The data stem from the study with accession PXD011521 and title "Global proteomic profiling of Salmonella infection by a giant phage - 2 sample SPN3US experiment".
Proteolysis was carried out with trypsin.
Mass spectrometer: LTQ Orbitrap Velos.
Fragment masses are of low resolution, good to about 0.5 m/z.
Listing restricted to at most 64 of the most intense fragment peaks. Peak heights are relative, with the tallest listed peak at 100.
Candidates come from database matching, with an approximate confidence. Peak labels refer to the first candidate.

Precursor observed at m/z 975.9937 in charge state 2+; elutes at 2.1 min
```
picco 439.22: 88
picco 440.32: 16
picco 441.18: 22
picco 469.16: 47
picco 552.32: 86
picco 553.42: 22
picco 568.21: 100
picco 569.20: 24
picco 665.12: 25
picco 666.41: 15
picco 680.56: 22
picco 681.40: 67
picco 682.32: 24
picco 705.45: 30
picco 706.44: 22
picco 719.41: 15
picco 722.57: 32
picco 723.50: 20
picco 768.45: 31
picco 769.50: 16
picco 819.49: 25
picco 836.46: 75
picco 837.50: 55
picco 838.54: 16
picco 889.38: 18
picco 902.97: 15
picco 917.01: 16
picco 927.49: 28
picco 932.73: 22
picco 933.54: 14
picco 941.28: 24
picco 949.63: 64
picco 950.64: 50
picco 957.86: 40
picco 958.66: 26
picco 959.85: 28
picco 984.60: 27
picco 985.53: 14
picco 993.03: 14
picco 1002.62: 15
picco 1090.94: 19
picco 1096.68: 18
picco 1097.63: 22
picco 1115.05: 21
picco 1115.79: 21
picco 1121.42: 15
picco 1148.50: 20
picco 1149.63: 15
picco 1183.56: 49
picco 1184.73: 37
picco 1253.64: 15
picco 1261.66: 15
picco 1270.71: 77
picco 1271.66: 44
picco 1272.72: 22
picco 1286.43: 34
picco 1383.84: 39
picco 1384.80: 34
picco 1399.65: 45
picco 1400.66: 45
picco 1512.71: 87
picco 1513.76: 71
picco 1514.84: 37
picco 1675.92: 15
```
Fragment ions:
b5 568.21
y3 439.22
b14 1512.71
y4 552.32
y11 1270.71
y7 836.46
b14 isotope 1513.76
b6 681.40
y8 949.63
y10 1183.56
b4 469.16
b13 1399.65
b13 isotope 1400.66
y11 isotope 1271.66
y12 1383.84
y10 isotope 1184.73
y12 isotope 1384.80
b12 1286.43
y6 722.57
b7 768.45
y6-NH3 705.45
b9-H2O 984.60
y7-NH3 819.49
b5 isotope 569.20
b6 isotope 682.32
b10-H2O 1097.63
y4 isotope 553.42
a4 441.18
b10 1115.79
y6 isotope 723.50
y9 1096.68
y3 isotope 440.32
b7 isotope 769.50
b9 1002.62
b15 1675.92
y11-NH3 1253.64
b9-H2O isotope 985.53
Ranked matches: {"C(pyrocam)PDIVLSSFLNGLIYEK": "leaning"}
Precursor neutral mass: 1949.973 Da